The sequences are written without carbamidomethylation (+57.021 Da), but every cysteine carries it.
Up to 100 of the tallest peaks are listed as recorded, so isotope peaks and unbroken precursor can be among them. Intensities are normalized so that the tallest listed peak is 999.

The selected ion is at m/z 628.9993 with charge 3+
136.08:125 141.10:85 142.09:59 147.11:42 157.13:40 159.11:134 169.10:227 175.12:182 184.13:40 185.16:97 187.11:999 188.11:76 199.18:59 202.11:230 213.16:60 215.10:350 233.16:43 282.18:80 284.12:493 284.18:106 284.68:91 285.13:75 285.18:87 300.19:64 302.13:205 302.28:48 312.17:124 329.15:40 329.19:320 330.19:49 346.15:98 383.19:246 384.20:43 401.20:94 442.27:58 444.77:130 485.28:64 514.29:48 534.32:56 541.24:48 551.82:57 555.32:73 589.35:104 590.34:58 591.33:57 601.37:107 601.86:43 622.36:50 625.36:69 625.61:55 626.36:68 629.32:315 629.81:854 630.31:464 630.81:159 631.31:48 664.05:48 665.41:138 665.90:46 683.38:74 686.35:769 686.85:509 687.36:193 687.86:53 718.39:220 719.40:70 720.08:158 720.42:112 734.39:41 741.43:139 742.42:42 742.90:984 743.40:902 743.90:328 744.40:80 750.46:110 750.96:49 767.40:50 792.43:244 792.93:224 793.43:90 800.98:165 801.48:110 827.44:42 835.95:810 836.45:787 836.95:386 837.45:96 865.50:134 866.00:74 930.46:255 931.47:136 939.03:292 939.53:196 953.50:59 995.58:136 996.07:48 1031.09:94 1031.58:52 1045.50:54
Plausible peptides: {"DVSVLLGRDPDEFIPGR": "very strong, 99%"}
PTMs: none
Formula: C83H133N23O27
Calculated mass: 1883.9741 Da
Mass error: +1.0 ppm
Order not shown by the fragments: D1-V2, L6-R8, P10-D11
Peak assignments: 175.12: y1 +R, 329.19: y3 +PG, 442.27: y4 +I, 589.35: y5 +F, 718.39: y6 +E, 930.46: y8 +PD, 1045.50: y9 +D, 686.35: y12++ +LGR, 742.90: y13++ +L, 792.43: y14++ +V, 835.95: y15++ +S, 215.10: b2 +DV, 302.13: b3 +S, 401.20: b4 +V, 514.29: b5 +L, 827.44: b15++, 312.17: y3-NH3, 284.12: b3-H2O, 383.19: b4-H2O, 187.11: a2, 185.16: VL-CO internal, 213.16: VL internal, 282.18: SVL-H2O internal, 300.19: SVL internal, 329.15: GRD internal, 188.11: a2 iso1, 285.13: b3-H2O iso1, 330.19: y3 iso1, 384.20: b4-H2O iso1, 686.85: y12++ iso1, 687.36: y12++ iso2, 687.86: y12++ iso3, 743.40: y13++ iso1, 743.90: y13++ iso2, 744.40: y13++ iso3, 792.93: y14++ iso1, 793.43: y14++ iso2, 836.45: y15++ iso1, 836.95: y15++ iso2, 837.45: y15++ iso3, 931.47: y8 iso1

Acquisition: The specimen is from Ectocarpus siliculosus. Recorded for this sample: strain: Ec32; material: histones from isolated nuclei; extract: acid-extracted histones, SDS-PAGE gel band, protease digest. Proteolytic enzyme: trypsin. Instrument = Q Exactive HF-X; fragmentation = HCD.